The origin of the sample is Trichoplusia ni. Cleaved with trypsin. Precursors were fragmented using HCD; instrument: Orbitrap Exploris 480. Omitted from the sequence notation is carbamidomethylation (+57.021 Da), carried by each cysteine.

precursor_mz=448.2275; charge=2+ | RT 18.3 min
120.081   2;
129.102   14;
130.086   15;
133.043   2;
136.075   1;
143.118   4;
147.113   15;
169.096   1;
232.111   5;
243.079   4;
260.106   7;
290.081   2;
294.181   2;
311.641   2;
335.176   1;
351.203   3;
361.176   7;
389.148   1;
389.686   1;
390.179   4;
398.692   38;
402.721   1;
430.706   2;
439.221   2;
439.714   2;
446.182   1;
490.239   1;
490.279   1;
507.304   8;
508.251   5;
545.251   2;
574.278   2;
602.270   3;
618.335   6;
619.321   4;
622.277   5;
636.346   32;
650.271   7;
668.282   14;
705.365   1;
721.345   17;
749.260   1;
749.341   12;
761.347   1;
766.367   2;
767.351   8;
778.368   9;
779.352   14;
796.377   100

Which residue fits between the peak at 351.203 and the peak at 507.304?
Between the peaks lies a gap of 156.101, matching arginine (R), for which the residue mass is 156.101.

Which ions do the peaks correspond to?
147.113 -> y1 +K, 294.181 -> y2 +F, 351.203 -> y3 +G, 507.304 -> y4 +R, 636.346 -> y5 +E, 796.377 -> y6 +C, 398.692 -> y6^2+, 260.106 -> b2 +VC, 389.148 -> b3 +E, 545.251 -> b4 +R, 602.270 -> b5 +G, 749.341 -> b6 +F, 129.102 -> y1-H2O, 130.086 -> y1-NH3, 490.279 -> y4-NH3, 618.335 -> y5-H2O, 619.321 -> y5-NH3, 778.368 -> y6-H2O, 779.352 -> y6-NH3, 389.686 -> y6-H2O^2+, 390.179 -> y6-NH3^2+, 232.111 -> a2, 574.278 -> a5, 721.345 -> a6, 439.221 -> parent-H2O^2+, 439.714 -> parent-NH3^2+, 290.081 -> int(CE), 446.182 -> int(CER), 490.239 -> int(ERGF), 120.081 -> imm(F), 133.043 -> imm(C(cam))

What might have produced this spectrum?
VCERGFK - confident, 99%

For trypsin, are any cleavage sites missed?
It contains 1, located after R4.

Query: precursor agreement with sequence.
Calc. m/z 448.2264, error +2.5 ppm.

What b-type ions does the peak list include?
b2, b3, b4, b5 and b6.